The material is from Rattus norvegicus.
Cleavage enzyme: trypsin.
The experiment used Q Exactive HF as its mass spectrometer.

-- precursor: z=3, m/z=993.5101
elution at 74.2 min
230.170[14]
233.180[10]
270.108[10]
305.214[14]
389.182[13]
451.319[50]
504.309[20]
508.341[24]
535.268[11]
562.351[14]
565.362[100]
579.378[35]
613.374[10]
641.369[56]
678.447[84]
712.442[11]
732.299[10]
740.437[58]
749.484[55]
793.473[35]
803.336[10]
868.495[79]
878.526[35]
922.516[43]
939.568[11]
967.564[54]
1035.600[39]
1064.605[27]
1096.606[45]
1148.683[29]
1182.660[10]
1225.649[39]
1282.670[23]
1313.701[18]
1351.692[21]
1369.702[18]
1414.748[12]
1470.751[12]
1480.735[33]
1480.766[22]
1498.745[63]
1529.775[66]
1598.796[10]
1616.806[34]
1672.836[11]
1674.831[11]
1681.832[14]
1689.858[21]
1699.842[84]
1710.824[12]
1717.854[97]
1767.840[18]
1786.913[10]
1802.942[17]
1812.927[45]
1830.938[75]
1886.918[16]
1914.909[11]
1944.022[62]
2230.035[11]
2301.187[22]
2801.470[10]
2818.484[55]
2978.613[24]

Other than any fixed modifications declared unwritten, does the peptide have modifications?
Yes, it has a TMTpro tag on the N-terminus and a TMTpro tag on K22.

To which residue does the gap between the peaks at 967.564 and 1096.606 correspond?
They sit 129.042 apart, and that matches glutamate (E) (residue mass 129.043).

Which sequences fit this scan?
[TMTpro]-AQHVQVEEGSEPDGFWEALGGK[TMTpro] - 99%

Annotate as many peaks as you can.
- 451.319: y1+ +K[TMTpro]
- 508.341: y2+ +G
- 565.362: y3+ +G
- 678.447: y4+ +L
- 749.484: y5+ +A
- 878.526: y6+ +E
- 1064.605: y7+ +W
- 1480.766: y11+
- 504.309: b2+ +[TMTpro]-AQ
- 641.369: b3+ +H
- 740.437: b4+ +V
- 868.495: b5+ +Q
- 967.564: b6+ +V
- 1096.606: b7+ +E
- 1225.649: b8+ +E
- 1282.670: b9+ +G
- 1369.702: b10+ +S
- 1498.745: b11+ +E
- 1710.824: b13+ +PD
- 1767.840: b14+ +G
- 1914.909: b15+ +F
- 2230.035: b17+ +WE
- 1351.692: b10-H2O+
- 1480.735: b11-H2O+
- 613.374: a3+
- 712.442: a4+
- 939.568: a6+
- 1470.751: a11+
- 1886.918: a15+
- 270.108: internal-PDG
- 732.299: internal-PDGFWE
- 305.214: intact tag

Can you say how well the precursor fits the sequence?
Theoretical m/z = 993.5095, thus error = +0.6 ppm.

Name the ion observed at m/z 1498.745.
m/z 1498.745 is assigned as b11+, that is, the first 11 residues (AQHVQVEEGSE), charge 1+.

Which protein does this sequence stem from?
Gelsolin (Gsn, Q68FP1), residues 625 to 646.

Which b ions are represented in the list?
b2, b3, b4, b5, b6, b7, b8, b9, b10, b11, b13, b14, b15 and b17.